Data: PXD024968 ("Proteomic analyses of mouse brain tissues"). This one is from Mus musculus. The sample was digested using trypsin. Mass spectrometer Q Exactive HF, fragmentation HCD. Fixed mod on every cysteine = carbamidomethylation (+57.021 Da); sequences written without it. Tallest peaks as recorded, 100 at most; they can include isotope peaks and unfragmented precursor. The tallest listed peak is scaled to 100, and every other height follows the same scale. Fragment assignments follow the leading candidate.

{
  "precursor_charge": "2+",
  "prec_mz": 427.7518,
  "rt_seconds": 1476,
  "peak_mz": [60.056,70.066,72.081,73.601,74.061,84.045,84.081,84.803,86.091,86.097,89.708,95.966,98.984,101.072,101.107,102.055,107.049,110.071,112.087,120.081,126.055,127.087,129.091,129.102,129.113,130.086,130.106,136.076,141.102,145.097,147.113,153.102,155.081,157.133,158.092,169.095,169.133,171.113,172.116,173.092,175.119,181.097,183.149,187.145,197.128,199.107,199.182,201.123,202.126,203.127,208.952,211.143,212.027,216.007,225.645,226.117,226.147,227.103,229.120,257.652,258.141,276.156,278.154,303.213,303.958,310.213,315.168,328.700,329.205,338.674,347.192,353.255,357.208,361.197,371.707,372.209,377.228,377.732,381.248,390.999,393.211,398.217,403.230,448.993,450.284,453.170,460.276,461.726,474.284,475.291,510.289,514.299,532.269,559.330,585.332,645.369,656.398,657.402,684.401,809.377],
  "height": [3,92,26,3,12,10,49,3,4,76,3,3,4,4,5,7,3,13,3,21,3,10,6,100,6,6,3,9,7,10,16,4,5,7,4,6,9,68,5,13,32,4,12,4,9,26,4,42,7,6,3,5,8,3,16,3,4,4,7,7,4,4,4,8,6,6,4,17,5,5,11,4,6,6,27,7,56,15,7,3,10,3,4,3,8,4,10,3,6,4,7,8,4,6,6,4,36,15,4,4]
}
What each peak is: y1 at 147.113; y2 at 276.156; y3 at 347.192; y4 at 460.276; y6 at 656.398; y6^2 at 328.700; y7^2 at 377.228; b2 at 199.107; y1-H2O at 129.102; y1-NH3 at 130.086; b2-H2O at 181.097; a1 at 74.061; a2 at 171.113; int PV-CO at 169.133; int PV at 197.128; int PVL at 310.213; int PVLA at 381.248; int PVLAE at 510.289; Imm-P at 70.066; Imm-V at 72.081; Imm-E-H2O at 84.045; Imm-K-NH3 at 84.081; Imm-L/I at 86.097; Imm-K at 101.107; Imm-E at 102.055; y1-H2O M+1 at 130.106; a2 M+1 at 172.116; y6^2 M+1 at 329.205; y7^2 M+1 at 377.732; y6 M+1 at 657.402
Leading candidate: TPPVLAEK, 0.99
Calculated mass: 853.4909 Da | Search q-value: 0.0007 | Protein's organism: Mus musculus | Order taken from the database: P3-V4